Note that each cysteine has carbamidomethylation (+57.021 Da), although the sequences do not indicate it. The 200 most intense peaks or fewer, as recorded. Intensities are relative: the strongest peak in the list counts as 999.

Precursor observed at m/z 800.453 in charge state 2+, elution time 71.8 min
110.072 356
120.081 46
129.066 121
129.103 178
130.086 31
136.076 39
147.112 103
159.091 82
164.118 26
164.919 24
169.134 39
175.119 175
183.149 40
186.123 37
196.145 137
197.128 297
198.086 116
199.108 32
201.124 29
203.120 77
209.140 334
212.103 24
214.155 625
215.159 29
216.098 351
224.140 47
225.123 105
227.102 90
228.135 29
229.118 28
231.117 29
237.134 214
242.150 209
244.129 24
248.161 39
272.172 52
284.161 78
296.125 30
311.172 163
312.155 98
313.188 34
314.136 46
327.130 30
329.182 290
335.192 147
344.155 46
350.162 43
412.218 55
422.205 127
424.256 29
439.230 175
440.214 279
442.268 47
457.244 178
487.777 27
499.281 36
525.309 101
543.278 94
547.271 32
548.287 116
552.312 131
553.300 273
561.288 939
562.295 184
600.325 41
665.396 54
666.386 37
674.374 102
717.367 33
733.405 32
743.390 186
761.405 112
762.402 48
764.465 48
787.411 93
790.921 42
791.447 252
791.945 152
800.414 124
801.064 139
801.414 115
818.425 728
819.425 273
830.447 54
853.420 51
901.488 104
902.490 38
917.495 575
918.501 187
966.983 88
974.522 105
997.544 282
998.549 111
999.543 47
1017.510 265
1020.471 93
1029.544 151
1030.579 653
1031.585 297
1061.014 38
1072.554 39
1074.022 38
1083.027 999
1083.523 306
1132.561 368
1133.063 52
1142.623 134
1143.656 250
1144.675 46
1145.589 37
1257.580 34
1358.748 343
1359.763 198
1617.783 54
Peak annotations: [(561.288, "y5"), (818.425, "y8"), (1030.579, "y10"), (214.155, "a2"), (917.495, "y9"), (216.098, "internal SQ"), (1358.748, "y13"), (1031.585, "y10+i"), (329.182, "b3"), (440.214, "b4-17"), (553.300, "b5-17"), (819.425, "y8+i"), (791.447, "p-18^2"), (1143.656, "y11"), (242.150, "b2"), (918.501, "y9+i"), (743.390, "y7-18"), (562.295, "y5+i"), (457.244, "b4"), (129.103, "y1-18"), (439.230, "b4-18"), (311.172, "b3-18"), (791.945, "p-18^2+i"), (335.192, "y3"), (552.312, "b5-18"), (198.086, "internal SQ-18"), (761.405, "y7"), (225.123, "b2-17"), (147.112, "y1"), (674.374, "y6"), (312.155, "b3-17"), (543.278, "y5-18"), (227.102, "internal PE"), (665.396, "b6-18"), (762.402, "y7+i"), (764.465, "b7-18"), (442.268, "internal ISQI"), (224.140, "b2-18"), (314.136, "internal PES"), (248.161, "y2"), (666.386, "b6-17"), (199.108, "internal PE-28"), (130.086, "y1-17"), (296.125, "internal PES-18"), (215.159, "a2+i"), (201.124, "internal IS"), (244.129, "internal VGS")]
Proposed sequence: QISQILVGSLPESTK
Confidence in the match: almost certain, 99%
Molecular formula: C70H122N18O24; Bond coverage: 12 of 14; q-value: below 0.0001; Source protein: Uridine 5'-monophosphate synthase (LOC101244927, A0A3Q7J0E0); Neutral mass: 1598.891 Da; Residues whose order the peaks leave open: Q1-I2, P11-E12

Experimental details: The sample was taken from Solanum lycopersicum. Sample conditions: strain: Micro-Tom; material: stamens from 10 mm floral buds. Protein cleavage by trypsin. Acquired on Q Exactive.